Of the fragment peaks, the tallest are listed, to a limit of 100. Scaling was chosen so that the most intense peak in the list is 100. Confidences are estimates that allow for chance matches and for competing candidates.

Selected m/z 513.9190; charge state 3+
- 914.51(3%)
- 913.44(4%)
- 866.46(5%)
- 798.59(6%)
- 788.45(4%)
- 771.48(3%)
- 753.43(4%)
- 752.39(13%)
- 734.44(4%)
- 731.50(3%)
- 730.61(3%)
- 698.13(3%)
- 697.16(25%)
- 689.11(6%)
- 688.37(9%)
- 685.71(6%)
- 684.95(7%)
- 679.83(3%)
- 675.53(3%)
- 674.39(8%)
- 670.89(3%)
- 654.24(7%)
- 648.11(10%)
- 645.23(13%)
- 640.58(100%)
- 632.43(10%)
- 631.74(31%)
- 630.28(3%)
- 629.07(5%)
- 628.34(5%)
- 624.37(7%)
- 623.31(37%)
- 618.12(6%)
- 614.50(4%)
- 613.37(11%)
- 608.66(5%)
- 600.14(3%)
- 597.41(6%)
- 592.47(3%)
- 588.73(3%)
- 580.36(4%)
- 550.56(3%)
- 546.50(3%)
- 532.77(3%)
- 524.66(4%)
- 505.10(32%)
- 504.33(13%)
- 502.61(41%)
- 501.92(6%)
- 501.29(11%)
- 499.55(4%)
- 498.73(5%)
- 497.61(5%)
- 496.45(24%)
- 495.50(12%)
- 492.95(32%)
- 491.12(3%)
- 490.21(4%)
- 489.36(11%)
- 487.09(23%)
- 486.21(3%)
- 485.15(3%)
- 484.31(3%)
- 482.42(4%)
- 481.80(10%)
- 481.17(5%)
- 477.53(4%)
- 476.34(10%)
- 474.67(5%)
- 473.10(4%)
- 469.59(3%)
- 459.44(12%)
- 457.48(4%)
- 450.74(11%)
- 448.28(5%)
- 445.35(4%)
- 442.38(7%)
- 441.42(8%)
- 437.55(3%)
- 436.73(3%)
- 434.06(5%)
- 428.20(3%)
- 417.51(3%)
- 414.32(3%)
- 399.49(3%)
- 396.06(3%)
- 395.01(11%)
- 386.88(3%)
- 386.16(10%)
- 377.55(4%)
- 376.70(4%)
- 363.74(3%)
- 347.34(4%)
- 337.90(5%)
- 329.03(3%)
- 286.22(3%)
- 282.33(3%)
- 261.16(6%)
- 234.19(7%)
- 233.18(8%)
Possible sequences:
1. FLREQNEM(ox)ELSK | 99%
PTMs: oxidation on M8
Theoretical neutral mass: 1538.7399 Da
Bond coverage: 6 of 11
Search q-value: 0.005
Precursor neutral mass: 1538.735 Da
Fragment annotation: a2 233.18, b2 261.16, y3 347.34, b6^2+ 395.01, b7^2+ 459.44, y4 476.34, y4 M+1 477.53, y5 623.31, y5 M+1 624.37, y10^2+ 640.58, b5 674.39, b5 M+1 675.53, y11^2+ or b11^2+ 697.16, y6 752.39, y6 M+1 753.43, b6 788.45, y7 866.46

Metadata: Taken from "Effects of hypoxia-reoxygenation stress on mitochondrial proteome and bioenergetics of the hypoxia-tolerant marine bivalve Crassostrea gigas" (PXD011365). The sample analysed here came from Magallana gigas. Sample conditions: material: gill mitochondria. Digested with trypsin. Tandem mass spectra were obtained by CID. MS2 resolution: low (0.5 m/z tolerance).